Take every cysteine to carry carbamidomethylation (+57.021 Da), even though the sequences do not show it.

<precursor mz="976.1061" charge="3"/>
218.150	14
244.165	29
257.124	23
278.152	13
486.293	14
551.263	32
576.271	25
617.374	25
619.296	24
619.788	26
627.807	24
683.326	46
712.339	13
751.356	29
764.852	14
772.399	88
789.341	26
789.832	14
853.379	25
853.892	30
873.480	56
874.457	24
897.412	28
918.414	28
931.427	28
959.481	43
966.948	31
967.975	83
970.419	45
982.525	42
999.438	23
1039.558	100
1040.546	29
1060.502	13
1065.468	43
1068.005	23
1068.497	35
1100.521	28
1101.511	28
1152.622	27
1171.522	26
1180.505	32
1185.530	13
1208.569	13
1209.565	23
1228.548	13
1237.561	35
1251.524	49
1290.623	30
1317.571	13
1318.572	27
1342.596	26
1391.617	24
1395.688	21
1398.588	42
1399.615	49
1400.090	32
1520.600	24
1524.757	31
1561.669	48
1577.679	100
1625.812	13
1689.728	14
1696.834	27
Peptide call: KNDLDDSLQAHQYFADANEAESWMK
Match confidence: almost certain, 99%
Mods: none
Molecular formula: C126H184N34O45S
Error: +3.0 ppm
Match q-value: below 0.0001
Precursor neutral mass: 2925.296 Da
Stretches of unproven order: D3-L4, D5-A10, N18-E19, A20-E21, S22-W23, M24-K25
Fragment annotation: 1251.524 -> y11; 1399.615 -> y24²⁺; 1561.669 -> y13; 683.326 -> b12²⁺; 970.419 -> precursor-NH3³⁺; 1065.468 -> y9; 1398.588 -> y12; 1237.561 -> b11; 551.263 -> y4; 1180.505 -> y10; 966.948 -> b17²⁺; 751.356 -> y6; 1100.521 -> b10; 931.427 -> b16²⁺; 1342.596 -> y23²⁺; 619.296 -> b11²⁺; 1689.728 -> y14; 764.852 -> b13²⁺; 1228.548 -> y21²⁺; 278.152 -> y2

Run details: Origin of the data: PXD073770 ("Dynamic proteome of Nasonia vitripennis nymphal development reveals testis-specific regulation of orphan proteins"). Taxon: Nasonia vitripennis. The digest was prepared with trypsin. Acquisition was done on Q Exactive HF.